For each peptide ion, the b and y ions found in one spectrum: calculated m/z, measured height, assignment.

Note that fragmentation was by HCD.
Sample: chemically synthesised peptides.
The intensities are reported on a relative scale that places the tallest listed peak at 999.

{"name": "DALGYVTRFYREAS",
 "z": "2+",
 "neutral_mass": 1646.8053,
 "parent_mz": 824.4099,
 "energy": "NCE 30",
 "productMz": [187.07,300.16,357.18,462.23,520.24,619.31,625.29,646.33,671.85,674.84,731.38,736.37,766.90,771.89,876.46,1023.53,1186.59],
 "RelativeIntensity": [60,60,80,20,30,10,30,20,100,20,40,120,999,120,40,10,30],
 "ann": ["b(2)","b(3)","b(4)","y(4)","b(5)","b(6)","y(5)","y(10)++","b(11)++","y(11)++","y(12)++","b(12)++","y(13)++","b(13)++","b(8)","b(9)","b(10)"]}

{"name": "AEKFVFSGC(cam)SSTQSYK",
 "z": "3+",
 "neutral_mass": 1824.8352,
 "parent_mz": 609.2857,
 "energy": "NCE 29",
 "productMz": [147.11,201.09,310.18,313.66,329.18,357.18,361.70,397.21,400.69,405.21,433.72,476.25,480.71,509.22,513.74,525.27,552.73,575.32,626.31,713.35,722.39,800.38,809.42,813.39,866.44,877.91,960.41,1017.43,1026.47,1104.46,1113.50,1251.53],
 "RelativeIntensity": [150,130,110,10,60,10,20,240,30,50,30,140,190,20,10,110,40,360,280,529,220,999,110,140,150,10,220,220,30,150,20,30],
 "ann": ["y(1)","b(2)","y(2)","y(5)++","b(3)","y(6)++","b(6)++","y(3)","y(7)++","b(7)++","b(8)++","b(4)","y(8)++","y(9)++","b(9)++","y(4)","y(10)++","b(5)","y(5)","y(6)","b(6)","y(7)","b(7)","y(14)++","b(8)","y(15)++","y(8)","y(9)","b(9)","y(10)","b(10)","y(11)"]}

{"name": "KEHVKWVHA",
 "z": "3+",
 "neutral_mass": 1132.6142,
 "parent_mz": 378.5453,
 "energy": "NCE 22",
 "productMz": [227.11,311.69,320.68,326.18,370.22,395.20,438.75,494.27,503.27,512.26,522.79,640.36],
 "RelativeIntensity": [454,272,272,182,454,454,363,636,999,999,363,363],
 "ann": ["y(2)","b(5)++","y(5)++","y(3)","y(6)++","b(3)","y(7)++","b(4)","y(8)++","y(4)","b(8)++","y(5)"]}

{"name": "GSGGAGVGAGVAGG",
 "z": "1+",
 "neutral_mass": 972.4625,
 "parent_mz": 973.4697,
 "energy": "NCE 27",
 "productMz": [204.10,303.17,330.14,360.19,387.16,431.22,486.23,488.25,543.25,587.31,614.29,644.34,671.31,715.37,770.38,772.39,829.42,841.42,898.44,916.45],
 "RelativeIntensity": [60,40,70,70,100,110,300,999,140,190,410,290,290,60,689,50,100,480,120,10],
 "ann": ["y(3)","y(4)","b(5)","y(5)","b(6)","y(6)","b(7)","y(7)","b(8)","y(8)","b(9)","y(9)","b(10)","y(10)","b(11)","y(11)","y(12)","b(12)","b(13)","y(13)"]}

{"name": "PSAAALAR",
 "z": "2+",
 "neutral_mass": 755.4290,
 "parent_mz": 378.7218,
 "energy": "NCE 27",
 "productMz": [175.12,185.09,246.16,256.13,327.17,359.24,398.20,430.28,501.31,572.35,659.38],
 "RelativeIntensity": [70,150,20,70,30,50,10,140,220,529,999],
 "ann": ["y(1)","b(2)","y(2)","b(3)","b(4)","y(3)","b(5)","y(4)","y(5)","y(6)","y(7)"]}

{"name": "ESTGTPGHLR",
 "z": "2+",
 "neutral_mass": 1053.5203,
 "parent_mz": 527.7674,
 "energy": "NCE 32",
 "productMz": [175.12,217.08,288.20,290.17,340.70,419.73,425.26,463.25,482.28,579.34,680.38,737.41,838.45,925.48],
 "RelativeIntensity": [70,40,50,170,30,30,40,20,100,999,80,240,150,30],
 "ann": ["y(1)","b(2)","y(2)","y(5)++","y(6)++","y(8)++","y(3)","y(9)++","y(4)","y(5)","y(6)","y(7)","y(8)","y(9)"]}

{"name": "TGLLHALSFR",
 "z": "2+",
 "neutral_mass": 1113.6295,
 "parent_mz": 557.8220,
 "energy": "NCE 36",
 "productMz": [159.08,175.12,272.16,322.19,365.70,385.24,409.22,422.25,478.79,507.30,522.30,593.34,730.40,843.48,956.57,1013.59],
 "RelativeIntensity": [150,170,400,130,679,20,170,100,30,60,390,999,939,280,30,20],
 "ann": ["b(2)","y(1)","b(3)","y(2)","y(6)++","b(4)","y(3)","y(7)++","y(8)++","y(9)++","y(4)","y(5)","y(6)","y(7)","y(8)","y(9)"]}